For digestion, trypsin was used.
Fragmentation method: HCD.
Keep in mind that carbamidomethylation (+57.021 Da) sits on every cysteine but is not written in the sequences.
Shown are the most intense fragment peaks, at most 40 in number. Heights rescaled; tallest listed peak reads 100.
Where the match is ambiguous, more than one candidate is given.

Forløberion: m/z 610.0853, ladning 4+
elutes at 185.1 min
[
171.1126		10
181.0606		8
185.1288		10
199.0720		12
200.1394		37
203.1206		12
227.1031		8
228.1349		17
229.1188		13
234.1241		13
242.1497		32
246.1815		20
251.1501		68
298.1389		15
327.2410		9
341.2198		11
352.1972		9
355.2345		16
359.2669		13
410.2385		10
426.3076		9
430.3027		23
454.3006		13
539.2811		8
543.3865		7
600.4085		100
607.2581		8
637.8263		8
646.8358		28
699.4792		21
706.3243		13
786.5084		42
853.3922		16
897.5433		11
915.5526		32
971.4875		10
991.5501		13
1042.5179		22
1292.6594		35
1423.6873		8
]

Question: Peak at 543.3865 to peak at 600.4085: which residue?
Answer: Taking the difference yields 57.0220, in agreement with glycine (G), residue mass 57.0215.

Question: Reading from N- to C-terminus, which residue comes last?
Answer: Lysine (K)

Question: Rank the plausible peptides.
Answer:
1) LHTIVRGEDEAAMVESVGLALVK - 99%

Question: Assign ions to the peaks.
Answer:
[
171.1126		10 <int. GL>
181.0606		8 <unassigned>
185.1288		10 <int. LA>
199.0720		12 <unassigned>
200.1394		37 <unassigned>
203.1206		12 <unassigned>
227.1031		8 <unassigned>
228.1349		17 <unassigned>
229.1188		13 <int. VE>
234.1241		13 <unassigned>
242.1497		32 <int. GLA>
246.1815		20 <y2>
251.1501		68 <b2>
298.1389		15 <unassigned>
327.2410		9 <unassigned>
341.2198		11 <int. VGLA>
352.1972		9 <b3>
355.2345		16 <int. GLAL>
359.2669		13 <y3>
410.2385		10 <unassigned>
426.3076		9 <unassigned>
430.3027		23 <y4>
454.3006		13 <unassigned>
539.2811		8 <unassigned>
543.3865		7 <y5>
600.4085		100 <y6>
607.2581		8 <unassigned>
637.8263		8 <b12-H2O 2+>
646.8358		28 <b12 2+>
699.4792		21 <y7>
706.3243		13 <unassigned>
786.5084		42 <y8>
853.3922		16 <unassigned>
897.5433		11 <y9-H2O>
915.5526		32 <y9>
971.4875		10 <unassigned>
991.5501		13 <unassigned>
1042.5179		22 <unassigned>
1292.6594		35 <b12>
1423.6873		8 <unassigned>
]

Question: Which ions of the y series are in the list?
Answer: y2, y3, y4, y5, y6, y7, y8 and y9.